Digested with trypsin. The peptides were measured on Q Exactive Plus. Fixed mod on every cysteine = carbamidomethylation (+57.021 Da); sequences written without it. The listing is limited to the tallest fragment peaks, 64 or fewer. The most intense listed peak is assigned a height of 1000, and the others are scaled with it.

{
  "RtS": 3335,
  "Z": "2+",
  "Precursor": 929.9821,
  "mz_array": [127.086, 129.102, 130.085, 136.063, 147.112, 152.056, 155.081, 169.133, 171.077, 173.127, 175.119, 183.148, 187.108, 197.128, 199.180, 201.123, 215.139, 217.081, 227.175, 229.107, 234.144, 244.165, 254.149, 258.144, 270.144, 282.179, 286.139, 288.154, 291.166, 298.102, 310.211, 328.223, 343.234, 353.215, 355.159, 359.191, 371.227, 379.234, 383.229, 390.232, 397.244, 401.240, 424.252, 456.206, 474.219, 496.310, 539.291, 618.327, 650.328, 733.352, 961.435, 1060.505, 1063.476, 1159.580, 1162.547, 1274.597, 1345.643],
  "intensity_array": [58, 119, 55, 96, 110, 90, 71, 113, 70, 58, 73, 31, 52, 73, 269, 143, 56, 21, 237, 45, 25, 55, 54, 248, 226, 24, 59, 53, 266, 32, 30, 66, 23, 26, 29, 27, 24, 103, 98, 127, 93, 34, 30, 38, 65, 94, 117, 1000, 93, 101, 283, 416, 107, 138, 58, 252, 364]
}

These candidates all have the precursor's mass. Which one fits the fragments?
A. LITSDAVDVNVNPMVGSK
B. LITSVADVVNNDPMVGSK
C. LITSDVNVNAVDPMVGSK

B
Matches among the b and y ions: 8 for A, 13 for B and 8 for C.

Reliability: 0.99
Fragment annotation: {"147.112": "y1+", "234.144": "y2+", "291.166": "y3+", "390.232": "y4+", "618.327": "y6+", "733.352": "y7+", "961.435": "y9+", "1060.505": "y10+", "1159.580": "y11+", "1274.597": "y12+", "1345.643": "y13+", "227.175": "b2+", "328.223": "b3+", "129.102": "y1-H2O+", "130.085": "y1-NH3+", "310.211": "b3-H2O+", "397.244": "b4-H2O+", "496.310": "b5-H2O+", "199.180": "a2+", "187.108": "internal SV", "197.128": "internal IT-H2O", "215.139": "internal IT", "258.144": "internal SVA", "270.144": "internal TSV-H2O", "286.139": "internal VAD", "288.154": "internal TSV", "359.191": "internal TSVA", "401.240": "internal ITSV"}